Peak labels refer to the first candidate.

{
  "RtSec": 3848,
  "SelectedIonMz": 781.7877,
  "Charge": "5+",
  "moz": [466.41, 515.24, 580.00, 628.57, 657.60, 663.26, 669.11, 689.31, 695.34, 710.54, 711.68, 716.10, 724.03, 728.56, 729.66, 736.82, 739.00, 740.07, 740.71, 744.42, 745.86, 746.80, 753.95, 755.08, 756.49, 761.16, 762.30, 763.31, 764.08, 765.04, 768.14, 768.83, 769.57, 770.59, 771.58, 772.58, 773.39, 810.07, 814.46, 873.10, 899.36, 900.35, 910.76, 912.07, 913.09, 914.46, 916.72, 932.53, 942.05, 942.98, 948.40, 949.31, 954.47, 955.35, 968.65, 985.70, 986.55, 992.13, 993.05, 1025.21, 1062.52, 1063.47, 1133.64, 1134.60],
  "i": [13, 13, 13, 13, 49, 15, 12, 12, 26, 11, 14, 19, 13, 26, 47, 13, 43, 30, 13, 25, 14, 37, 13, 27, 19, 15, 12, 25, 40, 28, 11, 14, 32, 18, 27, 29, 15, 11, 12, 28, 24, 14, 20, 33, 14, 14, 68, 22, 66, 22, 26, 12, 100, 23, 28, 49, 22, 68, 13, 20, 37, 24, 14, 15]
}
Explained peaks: 739.00 [y(13)(2+)], 942.05 [y(17)(2+)], 985.70 [y(18)(2+) +S], 657.60 [y(18)(3+)], 1134.60 [y(21)(2+) +GQI], 916.72 [y(25)(3+)], 954.47 [y(26)(3+) +I], 992.13 [y(27)(3+) +I], 932.53 [b(9)], 912.07 [b(17)(2+)], 968.65 [b(18)(2+) +I], 515.24 [b(5)-H2O], 914.46 [b(9)-H2O]
Proposed sequence: EAANFTAQVIIMNHPGQISN(deam)GYAPVLDC(cam)HTSHIAVK, medium, 70%
Neutral mass: 3903.902 Da

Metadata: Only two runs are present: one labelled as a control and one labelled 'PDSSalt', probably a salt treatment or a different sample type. The protein sample was treated with trypsin for digestion. MS2 fragmentation method: CID. Expect fragment mass errors of up to 0.5 m/z.